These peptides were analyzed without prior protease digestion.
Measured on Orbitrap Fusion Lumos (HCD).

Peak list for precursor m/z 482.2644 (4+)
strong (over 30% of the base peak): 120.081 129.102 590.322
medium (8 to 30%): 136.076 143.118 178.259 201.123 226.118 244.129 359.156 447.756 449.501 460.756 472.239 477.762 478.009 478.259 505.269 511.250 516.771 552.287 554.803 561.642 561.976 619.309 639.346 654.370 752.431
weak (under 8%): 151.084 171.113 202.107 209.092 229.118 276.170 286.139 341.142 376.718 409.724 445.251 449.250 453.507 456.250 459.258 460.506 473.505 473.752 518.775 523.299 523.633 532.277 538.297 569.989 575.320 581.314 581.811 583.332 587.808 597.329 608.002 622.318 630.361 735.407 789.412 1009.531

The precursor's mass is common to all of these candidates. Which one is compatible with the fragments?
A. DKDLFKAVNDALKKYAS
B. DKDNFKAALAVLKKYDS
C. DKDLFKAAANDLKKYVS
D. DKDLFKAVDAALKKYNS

DKDLFKAVDAALKKYNS, labeled D. The b and y ions that match come to 13 for A, 4 for B, 11 for C and 21 for D.

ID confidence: near certain
Peaks accounted for: 511.25 -> y4; 639.35 -> y5; 752.43 -> y6; 376.72 -> y6 2+; 447.76 -> y8 2+; 1009.53 -> y9; 505.27 -> y9 2+; 554.80 -> y10 2+; 590.32 -> y11 2+; 654.37 -> y12 2+; 523.30 -> y14 3+; 561.64 -> y15 3+; 453.51 -> y16 4+; 244.13 -> b2; 359.16 -> b3; 472.24 -> b4; 619.31 -> b5; 409.72 -> b7 2+; 459.26 -> b8 2+; 516.77 -> b9 2+; 552.29 -> b10 2+; 587.81 -> b11 2+; 622.32 -> y5-NH3; 735.41 -> y6-NH3; 581.31 -> y11-H2O 2+; 581.81 -> y11-NH3 2+; 226.12 -> b2-H2O; 341.14 -> b3-H2O; 477.76 -> prec-H2O 4+; 478.01 -> prec-NH3 4+; 143.12 -> int(AV-CO); 171.11 -> int(AV); 201.12 -> int(DL-CO); 229.12 -> int(DL); 276.17 -> int(FK); 286.14 -> int(AVD); 120.08 -> immonium F; 136.08 -> immonium Y; 478.26 -> prec-NH3 4+ isotope; 523.63 -> y14 3+ isotope; 561.98 -> y15 3+ isotope